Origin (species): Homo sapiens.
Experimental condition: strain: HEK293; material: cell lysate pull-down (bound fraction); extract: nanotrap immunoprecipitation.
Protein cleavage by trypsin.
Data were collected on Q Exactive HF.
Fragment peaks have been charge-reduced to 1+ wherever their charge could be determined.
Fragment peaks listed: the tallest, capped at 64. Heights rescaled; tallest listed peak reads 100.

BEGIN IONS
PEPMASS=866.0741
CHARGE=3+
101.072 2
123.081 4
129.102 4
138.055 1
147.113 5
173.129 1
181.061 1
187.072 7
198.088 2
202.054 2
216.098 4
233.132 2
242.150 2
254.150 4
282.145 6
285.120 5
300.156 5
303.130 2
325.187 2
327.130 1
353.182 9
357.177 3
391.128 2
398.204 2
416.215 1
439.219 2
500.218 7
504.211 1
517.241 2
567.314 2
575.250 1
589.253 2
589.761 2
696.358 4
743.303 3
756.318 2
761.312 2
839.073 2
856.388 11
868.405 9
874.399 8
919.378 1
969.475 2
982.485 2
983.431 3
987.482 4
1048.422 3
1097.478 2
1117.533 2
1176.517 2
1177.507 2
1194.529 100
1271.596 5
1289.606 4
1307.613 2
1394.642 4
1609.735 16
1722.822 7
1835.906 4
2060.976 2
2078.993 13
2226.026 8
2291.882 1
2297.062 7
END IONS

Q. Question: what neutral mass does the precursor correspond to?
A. 2595.200 Da, obtained as 3 × (m/z − 1.00728).

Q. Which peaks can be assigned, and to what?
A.
- y1 +K, 147.113
- y3 +YE, 439.219
- y4 +K, 567.314
- y5 +E, 696.358
- y7 +GD, 868.405
- y8 +D, 983.431
- y9 +N, 1097.478
- y10 +P, 1194.529
- y11 +L, 1307.613
- y12 +S, 1394.642
- y14 +SQ, 1609.735
- y15 +L, 1722.822
- y16 +L, 1835.906
- y17++ +Q, 982.485
- y18 +D, 2078.993
- y19 +M[Oxidation], 2226.026
- y20 +A, 2297.062
- b2 +EG, 187.072
- b3 +I, 300.156
- b7, 761.312
- b8 +L, 874.399
- b9 +L, 987.482
- b12 +SQS, 1289.606
- y1-H2O, 129.102
- y10-H2O, 1176.517
- y10-NH3, 1177.507
- y10-NH3++, 589.253
- y18-H2O, 2060.976
- b3-H2O, 282.145
- b4-H2O, 353.182
- b5-H2O, 500.218
- b7-H2O, 743.303
- b8-H2O, 856.388
- b9-H2O, 969.475
- b12-H2O, 1271.596
- int. SQ-H2O, 198.088
- int. SQ, 216.098
- int. QL, 242.150
- int. SQS-H2O, 285.120
- int. SQS, 303.130
- int. LPN, 325.187
- int. PND, 327.130
- int. DQL, 357.177
- int. M[Oxidation]DQ, 391.128
- int. LSQS, 416.215
- int. M[Oxidation]DQL, 504.211
- Imm-Q, 101.072
- y10-NH3++ iso1, 589.761

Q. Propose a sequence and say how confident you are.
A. EGIAM[Oxidation]DQLLSQSLPNDGDEKYEK 99%

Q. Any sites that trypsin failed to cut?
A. The missed-cleavage count is 1, with no cut after K20.

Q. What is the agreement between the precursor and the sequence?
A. Theoretical m/z 866.0743; mass error -0.2 ppm.

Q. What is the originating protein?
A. Programmed cell death protein 2-like (PDCD2L, Q9BRP1), residues 218 to 240.

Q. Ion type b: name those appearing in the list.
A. b2, b3, b7, b8, b9 and b12.